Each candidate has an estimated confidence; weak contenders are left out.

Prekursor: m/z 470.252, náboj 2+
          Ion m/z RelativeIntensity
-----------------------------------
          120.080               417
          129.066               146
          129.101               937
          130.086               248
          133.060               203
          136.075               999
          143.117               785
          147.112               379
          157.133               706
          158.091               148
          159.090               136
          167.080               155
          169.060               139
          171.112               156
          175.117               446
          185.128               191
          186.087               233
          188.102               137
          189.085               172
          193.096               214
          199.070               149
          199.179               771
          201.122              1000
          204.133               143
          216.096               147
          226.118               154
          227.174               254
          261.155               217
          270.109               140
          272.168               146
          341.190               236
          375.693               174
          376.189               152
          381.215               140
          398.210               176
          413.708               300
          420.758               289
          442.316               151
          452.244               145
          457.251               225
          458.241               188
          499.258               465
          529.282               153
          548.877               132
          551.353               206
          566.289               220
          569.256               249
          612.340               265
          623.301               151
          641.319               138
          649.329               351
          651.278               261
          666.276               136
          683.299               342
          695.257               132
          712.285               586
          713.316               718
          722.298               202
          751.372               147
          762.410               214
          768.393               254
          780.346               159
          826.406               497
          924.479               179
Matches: {"ILM[Oxidation]NAYAK": "confident"}
Molecular formula: C42H70N10O12S
Calculated mass: 938.4895 Da
Bond coverage: 6 of 7
From protein: Vacuolar protein sorting-associated protein 11 homolog (vps-11, Q09600)
Organism: Caenorhabditis elegans
Measured neutral mass: 938.489 Da
Residues whose order the peaks leave open: Y6-A7
Fragment assignments:
m/z 129.101: y1-H2O
m/z 130.086: y1-NH3
m/z 136.075: imm Y
m/z 147.112: y1
m/z 199.179: a2
m/z 201.122: y2-NH3
m/z 227.174: b2
m/z 381.215: y3
m/z 413.708: y7 2+
m/z 452.244: y4
m/z 566.289: y5
m/z 649.329: y6-CH4SO
m/z 713.316: y6
m/z 762.410: y7-CH4SO
m/z 826.406: y7

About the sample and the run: The sample is from Caenorhabditis elegans. Experimental condition: material: embryos; treatment: heat stress (26 °C); extract: GFP-Trap immunoprecipitation. The sample was digested using trypsin. The mass spectrometer used was Orbitrap Exploris 480, with HCD as the fragmentation method.